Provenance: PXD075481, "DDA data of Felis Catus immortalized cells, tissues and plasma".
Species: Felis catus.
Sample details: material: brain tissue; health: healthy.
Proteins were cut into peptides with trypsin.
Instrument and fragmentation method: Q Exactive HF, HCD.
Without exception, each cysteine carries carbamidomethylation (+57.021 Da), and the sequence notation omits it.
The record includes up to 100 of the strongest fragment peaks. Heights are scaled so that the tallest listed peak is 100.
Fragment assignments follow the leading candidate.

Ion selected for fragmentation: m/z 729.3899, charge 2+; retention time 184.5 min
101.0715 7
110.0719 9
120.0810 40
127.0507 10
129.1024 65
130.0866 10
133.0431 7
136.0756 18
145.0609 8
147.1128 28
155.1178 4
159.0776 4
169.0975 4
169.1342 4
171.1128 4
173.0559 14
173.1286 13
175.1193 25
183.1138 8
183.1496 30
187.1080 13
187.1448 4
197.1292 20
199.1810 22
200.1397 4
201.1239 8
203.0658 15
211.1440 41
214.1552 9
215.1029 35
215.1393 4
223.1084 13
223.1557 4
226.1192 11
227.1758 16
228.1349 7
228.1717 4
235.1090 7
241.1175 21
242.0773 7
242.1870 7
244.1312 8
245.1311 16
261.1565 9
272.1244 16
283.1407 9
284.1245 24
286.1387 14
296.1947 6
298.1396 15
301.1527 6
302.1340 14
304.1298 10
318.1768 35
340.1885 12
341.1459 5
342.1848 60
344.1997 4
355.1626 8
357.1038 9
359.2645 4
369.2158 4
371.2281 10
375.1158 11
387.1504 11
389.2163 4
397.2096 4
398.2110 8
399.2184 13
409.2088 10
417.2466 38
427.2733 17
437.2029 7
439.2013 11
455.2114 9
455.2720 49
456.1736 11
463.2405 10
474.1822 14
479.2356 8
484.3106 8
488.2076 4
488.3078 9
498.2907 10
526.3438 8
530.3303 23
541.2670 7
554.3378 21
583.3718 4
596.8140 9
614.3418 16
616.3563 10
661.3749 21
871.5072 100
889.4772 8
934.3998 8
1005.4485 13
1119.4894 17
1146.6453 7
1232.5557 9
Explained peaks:
  147.1128 y1 +K
  261.1565 y2 +N
  318.1768 y3 +G
  417.2466 y4 +V
  530.3303 y5 +L
  661.3749 y6 +M
  871.5072 y8 +PI
  173.0559 b2 +GD
  272.1244 b3 +V
  387.1504 b4 +D
  474.1822 b5 +S
  129.1024 y1-H2O
  130.0866 y1-NH3
  301.1527 y3-NH3
  456.1736 b5-H2O
  145.0609 a2
  244.1312 a3
  284.1245 internal VDS-H2O
  302.1340 internal VDS
  342.1848 internal PIM
  344.1997 internal MLV
  455.2720 internal IPIM
  554.3378 internal PIMLV
Interpretation: GDVDSIPIMLVGNK
Assignment confidence: high, 99%
Other contenders: nothing close
Elemental formula: C63H108N16O21S
Theoretical neutral mass: 1456.7596 Da
Precursor mass error: +3.9 ppm
Share of listed intensity explained: 41%
Bond coverage: 11 of 13
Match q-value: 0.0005
Protein's organism: Felis catus
Precursor neutral mass: 1456.765 Da